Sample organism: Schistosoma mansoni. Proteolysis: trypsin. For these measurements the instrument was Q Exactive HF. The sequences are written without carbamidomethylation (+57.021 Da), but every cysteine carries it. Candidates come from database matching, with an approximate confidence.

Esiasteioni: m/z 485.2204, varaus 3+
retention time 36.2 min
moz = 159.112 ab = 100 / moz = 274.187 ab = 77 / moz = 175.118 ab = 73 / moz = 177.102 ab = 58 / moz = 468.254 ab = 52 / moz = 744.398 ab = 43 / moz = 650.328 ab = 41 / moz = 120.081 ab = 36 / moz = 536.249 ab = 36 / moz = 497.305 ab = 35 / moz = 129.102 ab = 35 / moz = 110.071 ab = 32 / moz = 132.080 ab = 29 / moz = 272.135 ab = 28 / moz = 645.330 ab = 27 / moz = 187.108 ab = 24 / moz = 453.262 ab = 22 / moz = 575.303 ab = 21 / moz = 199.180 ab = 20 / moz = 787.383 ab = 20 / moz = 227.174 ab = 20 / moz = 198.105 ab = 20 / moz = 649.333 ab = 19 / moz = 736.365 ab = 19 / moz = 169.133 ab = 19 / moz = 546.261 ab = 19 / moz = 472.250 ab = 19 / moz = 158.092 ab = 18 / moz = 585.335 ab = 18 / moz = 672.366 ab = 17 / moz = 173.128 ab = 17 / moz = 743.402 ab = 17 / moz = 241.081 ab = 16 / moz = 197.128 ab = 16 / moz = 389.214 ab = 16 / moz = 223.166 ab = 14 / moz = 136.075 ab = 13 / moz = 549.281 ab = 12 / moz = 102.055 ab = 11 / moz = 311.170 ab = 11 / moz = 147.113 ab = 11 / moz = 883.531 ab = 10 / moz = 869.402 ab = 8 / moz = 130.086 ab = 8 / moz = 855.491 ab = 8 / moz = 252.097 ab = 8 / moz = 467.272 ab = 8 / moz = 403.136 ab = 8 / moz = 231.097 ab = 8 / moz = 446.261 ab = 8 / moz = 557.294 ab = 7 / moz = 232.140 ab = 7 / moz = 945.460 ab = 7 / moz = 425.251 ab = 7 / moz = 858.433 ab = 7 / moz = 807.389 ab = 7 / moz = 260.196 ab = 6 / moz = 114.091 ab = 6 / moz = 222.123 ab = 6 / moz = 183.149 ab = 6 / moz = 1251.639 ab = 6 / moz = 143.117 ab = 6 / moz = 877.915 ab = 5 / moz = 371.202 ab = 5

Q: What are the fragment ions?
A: y1 175.118, y2 274.187, y3 389.214, y4 536.249, y5 649.333, y6 736.365, b2 187.108, y1-NH3 158.092, y3-H2O 371.202, y4-CH4SO 472.250, y5-CH4SO 585.335, y6-CH4SO 672.366, y7-CH4SO 743.402, y8-CH4SO 858.433, y9-CH4SO 945.460, a2 159.112, Imm-E 102.055

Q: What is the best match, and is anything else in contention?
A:
1. SVEESDASLM[+15.9949]DVR	very high

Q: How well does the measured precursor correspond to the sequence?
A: The m/z should be 485.2207 in theory, so the error is -0.6 ppm.

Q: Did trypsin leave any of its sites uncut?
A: No missed cleavages.